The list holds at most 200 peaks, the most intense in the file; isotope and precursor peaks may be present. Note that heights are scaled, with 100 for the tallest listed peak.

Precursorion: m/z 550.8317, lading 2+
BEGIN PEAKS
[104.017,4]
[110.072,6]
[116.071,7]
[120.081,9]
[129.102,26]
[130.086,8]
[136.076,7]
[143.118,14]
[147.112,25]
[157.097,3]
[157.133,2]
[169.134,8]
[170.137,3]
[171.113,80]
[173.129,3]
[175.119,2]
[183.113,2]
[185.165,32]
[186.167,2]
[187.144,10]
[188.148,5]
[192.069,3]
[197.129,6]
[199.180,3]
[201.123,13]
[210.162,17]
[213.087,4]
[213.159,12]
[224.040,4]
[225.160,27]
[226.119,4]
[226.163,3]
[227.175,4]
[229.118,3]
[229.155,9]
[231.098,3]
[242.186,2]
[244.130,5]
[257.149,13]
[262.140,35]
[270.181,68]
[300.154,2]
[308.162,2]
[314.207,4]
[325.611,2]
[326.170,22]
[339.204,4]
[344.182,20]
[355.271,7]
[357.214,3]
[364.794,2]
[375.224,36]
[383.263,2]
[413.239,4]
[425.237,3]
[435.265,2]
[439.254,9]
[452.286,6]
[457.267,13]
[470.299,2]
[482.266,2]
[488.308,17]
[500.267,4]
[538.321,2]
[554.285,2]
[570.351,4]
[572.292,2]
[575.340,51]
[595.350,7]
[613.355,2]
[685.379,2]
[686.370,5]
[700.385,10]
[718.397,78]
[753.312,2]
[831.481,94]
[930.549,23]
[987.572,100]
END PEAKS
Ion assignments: y9 (987.57), y7 (831.48), b2 (171.11), y6 (718.40), b3 (270.18), y5 (575.34), y3 (375.22), y2 (262.14), internal VI-CO (185.17), y1-H2O (129.10), y1 (147.11), y8 (930.55), internal IE[Methyl]S-H2O (326.17), internal IE[Methyl]S (344.18), y4 (488.31), a2 (143.12), y8-NH3++ (457.27), internal SL (201.12), internal IE[Methyl] (257.15), internal VI (213.16), y6-H2O (700.39), internal IE[Methyl]-CO (229.16), y1-NH3 (130.09), b6-H2O (595.35), a4 (355.27), y2-H2O (244.13), internal SLL (314.21), internal E[Methyl]S-H2O (213.09), internal GVIE[Methyl] (413.24), internal LL (227.18), y3-H2O (357.21), internal LL-CO (199.18), internal SL-CO (173.13), internal GV (157.10), internal E[Methyl]S (231.10), internal LD (229.12), a3 (242.19), internal SL-H2O (183.11), b4 (383.26), internal VI-CO 13C (186.17), y4-H2O (470.30), b6 (613.36)
Ranked matches:
* IGVIE[Methyl]SLLDK, 90%
Mods: methylation on E5 | Formula: C50H89N11O16 | Precursor mass error: -0.0 ppm | Matched intensity: 82% | Bond coverage: 9 of 9 | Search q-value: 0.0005 | From protein: Phosphoglycerate kinase (pgk, P40924) | Residues: 202-211 | Neutral mass: 1099.649 Da | Order taken from the database: none

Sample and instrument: Species of origin: Bacillus subtilis subsp. subtilis str. 168. Sample conditions: strain: 168. The peptides result from digestion with trypsin. Mass spectrometer used: Q Exactive.